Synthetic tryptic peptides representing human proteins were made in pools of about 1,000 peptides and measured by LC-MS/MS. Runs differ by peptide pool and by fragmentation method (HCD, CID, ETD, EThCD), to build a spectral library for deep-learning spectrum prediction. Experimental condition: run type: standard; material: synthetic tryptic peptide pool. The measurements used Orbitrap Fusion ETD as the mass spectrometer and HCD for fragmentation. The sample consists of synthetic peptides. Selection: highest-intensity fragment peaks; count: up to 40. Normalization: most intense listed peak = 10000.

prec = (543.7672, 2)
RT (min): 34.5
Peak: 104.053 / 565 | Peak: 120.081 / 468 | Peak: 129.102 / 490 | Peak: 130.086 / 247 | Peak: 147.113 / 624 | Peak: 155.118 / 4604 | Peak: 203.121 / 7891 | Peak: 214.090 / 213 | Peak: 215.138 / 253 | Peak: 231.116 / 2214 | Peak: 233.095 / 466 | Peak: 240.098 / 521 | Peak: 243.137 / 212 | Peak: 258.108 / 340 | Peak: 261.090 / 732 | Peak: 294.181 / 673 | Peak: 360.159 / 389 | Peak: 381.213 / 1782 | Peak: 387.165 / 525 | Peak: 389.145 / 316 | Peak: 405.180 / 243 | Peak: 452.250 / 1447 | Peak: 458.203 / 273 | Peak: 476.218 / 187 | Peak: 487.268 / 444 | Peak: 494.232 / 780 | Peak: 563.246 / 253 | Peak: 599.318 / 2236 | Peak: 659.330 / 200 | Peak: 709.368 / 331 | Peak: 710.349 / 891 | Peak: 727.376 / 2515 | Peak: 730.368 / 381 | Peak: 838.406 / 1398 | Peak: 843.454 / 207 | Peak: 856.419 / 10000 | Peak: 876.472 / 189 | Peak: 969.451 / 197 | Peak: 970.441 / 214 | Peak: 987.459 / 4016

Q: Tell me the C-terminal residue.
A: Lysine, written K.

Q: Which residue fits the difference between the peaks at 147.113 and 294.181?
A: Observed difference: 147.068. Matching residue: phenylalanine (F). Residue mass: 147.068.

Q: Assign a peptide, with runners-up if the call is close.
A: VMEQFASFK
Probability correct: 99%

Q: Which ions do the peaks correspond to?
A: {"104.053": "M immonium", "120.081": "F immonium", "129.102": "y1-18", "130.086": "y1-17", "147.113": "y1", "203.121": "a2", "231.116": "b2", "233.095": "internal-ME-28", "240.098": "internal-EQ-18", "258.108": "internal-EQ", "261.090": "internal-ME", "294.181": "y2", "360.159": "b3", "381.213": "y3", "387.165": "internal-EQF-18", "389.145": "internal-MEQ", "405.180": "internal-EQF", "452.250": "y4", "476.218": "internal-EQFA", "494.232": "y8^2+", "599.318": "y5", "709.368": "y6-18", "710.349": "y6-17", "727.376": "y6", "838.406": "y7-18", "856.419": "y7", "969.451": "y8-18", "970.441": "y8-17", "987.459": "y8"}

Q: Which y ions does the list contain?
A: y1, y2, y3, y4, y5, y6, y7 and y8.

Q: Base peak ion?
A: m/z: 856.419 | Ion: y7 | Description: the last 7 residues (EQFASFK), charge 1+